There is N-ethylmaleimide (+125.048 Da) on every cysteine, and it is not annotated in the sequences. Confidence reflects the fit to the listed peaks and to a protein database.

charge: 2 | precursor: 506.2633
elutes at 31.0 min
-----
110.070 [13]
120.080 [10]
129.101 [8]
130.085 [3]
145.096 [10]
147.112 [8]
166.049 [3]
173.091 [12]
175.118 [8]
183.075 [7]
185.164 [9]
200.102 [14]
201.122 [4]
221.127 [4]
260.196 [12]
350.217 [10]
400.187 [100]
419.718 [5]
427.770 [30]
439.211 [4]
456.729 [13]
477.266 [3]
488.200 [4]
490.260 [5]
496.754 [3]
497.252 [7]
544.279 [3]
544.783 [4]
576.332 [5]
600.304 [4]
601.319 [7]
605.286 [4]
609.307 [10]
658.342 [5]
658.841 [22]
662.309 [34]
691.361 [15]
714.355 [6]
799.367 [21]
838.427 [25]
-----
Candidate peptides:
1. VLHGDSIDR	near certain
Modified residues: none
Molecular formula: C42H70N14O15
Monoisotopic mass: 1010.5145 Da
Mass error: -2.4 ppm
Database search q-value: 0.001
Termini: one end was not made by the enzyme
Residues whose order the peaks leave open: S6-D8
Assignments:
- H immonium, 110.07
- y1, 175.12
- a2, 185.16
- int(SI), 201.12
- b3, 350.22
- y7++, 400.19
- y8++, 456.73
- y4, 490.26
- precursor-H2O++, 497.25
- y5, 605.29
- y6, 662.31
- y7, 799.37

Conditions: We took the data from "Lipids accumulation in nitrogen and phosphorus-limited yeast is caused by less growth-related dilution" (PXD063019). The study's record names Yarrowia lipolytica and Rhodotorula toruloides. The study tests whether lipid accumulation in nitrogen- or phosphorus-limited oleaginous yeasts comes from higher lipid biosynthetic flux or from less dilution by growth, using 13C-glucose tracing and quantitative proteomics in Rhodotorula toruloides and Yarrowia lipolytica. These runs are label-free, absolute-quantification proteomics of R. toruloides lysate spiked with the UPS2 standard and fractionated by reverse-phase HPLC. Conditions of this sample: strain: IFO0880; material: cells; method: label-free data-dependent acquisition, Orbitrap Fusion Lumos. Enzyme used for proteolysis: trypsin. Spectra were acquired by HCD fragmentation.